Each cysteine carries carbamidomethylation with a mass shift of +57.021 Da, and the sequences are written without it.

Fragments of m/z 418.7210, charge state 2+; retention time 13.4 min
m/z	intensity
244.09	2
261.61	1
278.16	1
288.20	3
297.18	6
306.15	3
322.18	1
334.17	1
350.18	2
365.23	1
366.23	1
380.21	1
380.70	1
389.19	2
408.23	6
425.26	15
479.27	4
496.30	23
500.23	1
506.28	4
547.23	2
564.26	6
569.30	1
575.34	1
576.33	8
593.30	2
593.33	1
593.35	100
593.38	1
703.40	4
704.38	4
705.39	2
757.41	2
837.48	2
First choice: DQPAHLR
Reliability: 98%
Mods: none
Formula: C35H57N13O11
Error: -3.1 ppm
Observed mass: 835.427 Da
Cleavage: one end was not made by the enzyme
Annotation: {"b(2)": 244.09, "y(2)": 288.20, "y(5)^2": 297.18, "PAH internal": 306.15, "AHL internal": 322.18, "y(3)-17": 408.23, "y(3)": 425.26, "y(4)-17": 479.27, "y(4)": 496.30, "y(5)-17": 576.33, "y(5)": 593.35, "y(6)-17": 704.38}

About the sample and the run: Organism of origin: Caulobacter vibrioides NA1000. Experimental condition: strain: NA1000; medium: PYE. Digested with trypsin. Instrument | timsTOF Pro.